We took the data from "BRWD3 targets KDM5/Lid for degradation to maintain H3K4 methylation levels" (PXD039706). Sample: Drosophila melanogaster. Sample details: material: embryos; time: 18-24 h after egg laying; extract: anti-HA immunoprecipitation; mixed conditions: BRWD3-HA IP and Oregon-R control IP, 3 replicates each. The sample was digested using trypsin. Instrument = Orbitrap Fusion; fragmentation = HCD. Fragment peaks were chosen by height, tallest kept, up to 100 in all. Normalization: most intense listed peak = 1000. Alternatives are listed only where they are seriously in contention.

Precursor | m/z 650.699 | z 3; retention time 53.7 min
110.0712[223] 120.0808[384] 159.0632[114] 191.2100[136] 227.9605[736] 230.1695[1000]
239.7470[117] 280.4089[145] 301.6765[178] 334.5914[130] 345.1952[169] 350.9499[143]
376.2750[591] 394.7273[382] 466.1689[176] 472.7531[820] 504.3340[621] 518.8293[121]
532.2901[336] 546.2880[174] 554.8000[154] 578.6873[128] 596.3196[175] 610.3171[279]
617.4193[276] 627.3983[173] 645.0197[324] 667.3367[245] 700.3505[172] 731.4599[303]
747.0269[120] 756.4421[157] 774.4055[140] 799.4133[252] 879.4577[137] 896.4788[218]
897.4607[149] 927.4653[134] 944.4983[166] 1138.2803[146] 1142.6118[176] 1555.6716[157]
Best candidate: [TMT6plex]-DRESVQFQNLQK[TMT6plex] - 99%
Species: Drosophila melanogaster
Observed mass: 1949.075 Da
Marked peaks: 120.08 [F immonium] | 230.17 [cleaved tag] | 345.20 [b1] | 376.28 [y1] | 472.75 [b6++] | 504.33 [y2] | 546.29 [b7++] | 610.32 [b8++] | 617.42 [y3] | 645.02 [precursor-NH3+++] | 667.34 [b9++] | 700.35 [b4-NH3] | 731.46 [y4] | 799.41 [b5-NH3] | 927.47 [b6-NH3] | 944.50 [b6]